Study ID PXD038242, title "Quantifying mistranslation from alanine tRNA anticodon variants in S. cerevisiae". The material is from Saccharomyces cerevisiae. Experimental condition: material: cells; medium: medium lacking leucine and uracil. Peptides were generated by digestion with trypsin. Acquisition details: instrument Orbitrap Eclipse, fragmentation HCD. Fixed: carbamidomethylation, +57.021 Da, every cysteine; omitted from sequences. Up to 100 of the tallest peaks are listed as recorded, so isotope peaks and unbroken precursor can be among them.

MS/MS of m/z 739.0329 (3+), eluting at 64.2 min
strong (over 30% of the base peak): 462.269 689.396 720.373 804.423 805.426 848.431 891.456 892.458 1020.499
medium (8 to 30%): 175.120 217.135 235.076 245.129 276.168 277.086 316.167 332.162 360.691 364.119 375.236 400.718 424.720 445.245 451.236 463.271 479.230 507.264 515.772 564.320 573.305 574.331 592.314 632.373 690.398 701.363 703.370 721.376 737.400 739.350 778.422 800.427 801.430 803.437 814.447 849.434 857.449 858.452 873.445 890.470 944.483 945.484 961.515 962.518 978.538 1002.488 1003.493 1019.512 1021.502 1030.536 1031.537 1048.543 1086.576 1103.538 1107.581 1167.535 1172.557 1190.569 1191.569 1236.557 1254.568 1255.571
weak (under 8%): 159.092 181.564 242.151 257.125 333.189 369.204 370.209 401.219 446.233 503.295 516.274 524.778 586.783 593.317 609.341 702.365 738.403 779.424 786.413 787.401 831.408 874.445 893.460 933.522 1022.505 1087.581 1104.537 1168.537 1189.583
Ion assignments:
* 175.120 = y1 +R
* 276.168 = y2 +T
* 375.236 = y3 +V
* 462.269 = y4 +S
* 804.423 = y7 +NGK[Carbamyl]
* 891.456 = y8 +S
* 446.233 = y8^2+
* 1020.499 = y9 +E
* 1167.535 = y10 +M[Oxidation]
* 1254.568 = y11 +S
* 245.129 = b2 +FP
* 316.167 = b3 +A
* 479.230 = b4 +Y
* 592.314 = b5 +L
* 720.373 = b6 +Q
* 848.431 = b7 +Q
* 961.515 = b8 +L
* 1048.543 = b9 +S
* 445.245 = y4-NH3
* 786.413 = y7-H2O
* 787.401 = y7-NH3
* 873.445 = y8-H2O
* 1002.488 = y9-H2O
* 1103.538 = y10-CH4SO
* 1236.557 = y11-H2O
* 831.408 = b7-NH3
* 944.483 = b8-NH3
* 1030.536 = b9-H2O
* 217.135 = a2
* 451.236 = a4
* 564.320 = a5
* 933.522 = a8
* 235.076 = internal-SM[Oxidation]
* 242.151 = internal-LQ
* 257.125 = internal-QQ
* 277.086 = internal-M[Oxidation]E
* 332.162 = internal-PAY
* 364.119 = internal-SM[Oxidation]E
* 370.209 = internal-LQQ
* 573.305 = internal-PAYLQ
* 701.363 = internal-PAYLQQ
* 463.271 = y4 isotope
* 593.317 = b5 isotope
* 702.365 = internal-PAYLQQ isotope
* 721.376 = b6 isotope
* 805.426 = y7 isotope
* 849.434 = b7 isotope
* 874.445 = y8-H2O isotope
* 892.458 = y8 isotope
* 893.460 = y8 2nd isotope
* 945.484 = b8-NH3 isotope
* 962.518 = b8 isotope
* 1003.493 = y9-H2O isotope
* 1021.502 = y9 isotope
* 1022.505 = y9 2nd isotope
* 1031.537 = b9-H2O isotope
* 1104.537 = y10-CH4SO isotope
* 1168.537 = y10 isotope
* 1255.571 = y11 isotope
Candidates, best first:
- FPAYLQQLSM[Oxidation]ESNGK[Carbamyl]SVTR (confidence 0.90)
Formula: C95H151N27O32S
Precursor error: +1.3 ppm
Intensity explained: 68%
Backbone bonds with an ion: 15 of 18
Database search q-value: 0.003
Source protein: Glucose-6-phosphate isomerase (PGI1, P12709)
Residues: 357-375
Taxon: Saccharomyces cerevisiae
Precursor neutral mass: 2214.077 Da
Order not fixed by the main ion series: F1-P2, N13-K15